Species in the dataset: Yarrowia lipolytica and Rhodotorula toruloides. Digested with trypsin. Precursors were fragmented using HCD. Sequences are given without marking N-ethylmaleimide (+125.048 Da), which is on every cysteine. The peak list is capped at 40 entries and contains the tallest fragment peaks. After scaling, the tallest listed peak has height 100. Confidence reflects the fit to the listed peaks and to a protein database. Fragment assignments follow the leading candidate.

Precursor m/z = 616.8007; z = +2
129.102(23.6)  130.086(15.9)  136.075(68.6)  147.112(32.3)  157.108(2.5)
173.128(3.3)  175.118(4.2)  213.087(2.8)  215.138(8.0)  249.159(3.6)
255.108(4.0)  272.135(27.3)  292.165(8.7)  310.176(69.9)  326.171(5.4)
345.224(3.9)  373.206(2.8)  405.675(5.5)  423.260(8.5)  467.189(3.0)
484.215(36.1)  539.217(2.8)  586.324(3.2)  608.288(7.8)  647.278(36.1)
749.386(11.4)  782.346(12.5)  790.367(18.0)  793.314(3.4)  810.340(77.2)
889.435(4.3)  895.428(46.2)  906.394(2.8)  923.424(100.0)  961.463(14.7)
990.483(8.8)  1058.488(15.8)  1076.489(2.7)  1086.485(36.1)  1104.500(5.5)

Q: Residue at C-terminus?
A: That is lysine (K).

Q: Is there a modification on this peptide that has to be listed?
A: Negative.

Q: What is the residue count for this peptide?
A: The peptide is 9 residues long.

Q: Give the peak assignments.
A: 129.10 [y1-H2O], 130.09 [y1-NH3], 136.08 [imm. Y], 147.11 [y1], 213.09 [DP internal], 255.11 [b2-NH3], 272.14 [b2], 292.17 [y2-H2O], 310.18 [y2], 405.68 [b6++], 423.26 [y3], 467.19 [b4-NH3], 484.22 [b4], 539.22 [PDYY internal], 586.32 [y4], 608.29 [p-NH3++], 647.28 [b5], 749.39 [y5], 782.35 [a6], 793.31 [b6-NH3], 810.34 [b6], 895.43 [a7], 906.39 [b7-NH3], 923.42 [b7], 961.46 [y7], 1058.49 [y8-H2O], 1076.49 [y8], 1086.49 [b8]

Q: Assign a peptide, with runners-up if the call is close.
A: RDPDYYIYK (very high)

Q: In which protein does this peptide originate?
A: Glucosidase 2 subunit beta (Rt10032_c09g3854, A0A511KHI9, Rhodotorula toruloides), residues 502 to 510 (other genes whose proteins hold it: 2).

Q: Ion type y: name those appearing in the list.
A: y1, y2, y3, y4, y5, y7 and y8.

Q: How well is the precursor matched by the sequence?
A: Error -0.4 ppm vs. calculated m/z 616.8009.

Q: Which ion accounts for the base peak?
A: The annotation at m/z 923.424 is b7, which stands for the first 7 residues (RDPDYYI), charge 1+.